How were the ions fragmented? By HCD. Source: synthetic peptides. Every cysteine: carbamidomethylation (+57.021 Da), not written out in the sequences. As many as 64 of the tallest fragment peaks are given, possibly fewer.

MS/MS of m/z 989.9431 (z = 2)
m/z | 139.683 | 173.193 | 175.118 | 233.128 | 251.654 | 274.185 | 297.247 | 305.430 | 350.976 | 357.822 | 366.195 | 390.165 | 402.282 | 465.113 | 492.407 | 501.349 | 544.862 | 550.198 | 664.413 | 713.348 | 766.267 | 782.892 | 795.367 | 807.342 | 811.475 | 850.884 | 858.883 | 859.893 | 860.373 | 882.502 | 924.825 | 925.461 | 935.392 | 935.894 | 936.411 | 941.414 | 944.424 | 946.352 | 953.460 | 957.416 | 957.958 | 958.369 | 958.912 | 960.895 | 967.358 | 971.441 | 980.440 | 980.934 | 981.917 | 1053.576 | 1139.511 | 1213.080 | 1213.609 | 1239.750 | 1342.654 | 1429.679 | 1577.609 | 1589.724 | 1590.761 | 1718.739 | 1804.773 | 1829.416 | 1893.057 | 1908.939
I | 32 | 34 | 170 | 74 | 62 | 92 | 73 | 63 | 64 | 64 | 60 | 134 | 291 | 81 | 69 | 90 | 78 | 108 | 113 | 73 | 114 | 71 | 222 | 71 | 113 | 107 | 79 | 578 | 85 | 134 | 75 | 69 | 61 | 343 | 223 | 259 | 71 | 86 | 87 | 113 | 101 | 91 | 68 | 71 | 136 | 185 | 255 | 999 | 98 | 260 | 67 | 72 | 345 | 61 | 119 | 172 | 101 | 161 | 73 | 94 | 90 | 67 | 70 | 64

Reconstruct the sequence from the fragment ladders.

Since the precursor at m/z 989.9431 has charge 2+, its neutral mass is 1977.872 Da.

Take water plus a proton (19.018) as the start and read the y series from the C-terminus:
y1 175.118: +156.100 = R
y2 274.185: +99.067 = V
y3 402.282: +128.097 = K
y4 501.349: +99.067 = V
y5 664.413: +163.064 = Y
y6 811.475: +147.062 = F
y7 882.502: +71.027 = A
y9 1053.576: +171.074 = a gap that may be G + N (this step gives no order)
y10 1213.609: +160.033 = C(+57.02)
y11 1342.654: +129.045 = E
y12 1429.679: +87.025 = S
y13 1589.724: +160.045 = C(+57.02)
From the last y ion to the intact peptide (MH+): 389.15 = residues left unassigned

The b ladder begins at 1.007 (a proton) and is read from the N-terminus:
b? 390.165: +389.158 = residues left unassigned
b? 550.198: +160.033 = C(+57.02)
b? 766.267: +216.069 = a gap that may be D + T, or E + S (this step gives no order)
b? 1577.609: +811.342 = residues left unassigned
b? 1804.773: +227.164 = a gap that may be K + V (this step gives no order)
From the last b ion to the whole peptide (MH+ - H2O): 156.10 = R

Sequence with mass gaps: [gap 389.158]CSEC[gap 171.074]AFYVKVR.

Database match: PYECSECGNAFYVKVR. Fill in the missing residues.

389.158 Da is PYE, whose residues add up to 389.159.
171.074 Da is GN, whose residues add up to 171.064.
Its calculated mass is 1977.871 Da, and the precursor gives 1977.872.

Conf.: 99%
Interpreted peaks: y1 175.12, y2 274.19, y3 402.28, y4 501.35, y5 664.41, y6 811.48, y7 882.50, y9 1053.58, y10 1213.61, y11 1342.65, y12 1429.68, y13 1589.72, y13(2+) 795.37, y14 1718.74, y14(2+) 859.89, y15(2+) 941.41, b3 390.17, b4 550.20, b6 766.27, b13 1577.61, b15 1804.77, y14-18(2+) 850.88, a2 233.13, p-18(2+) 980.93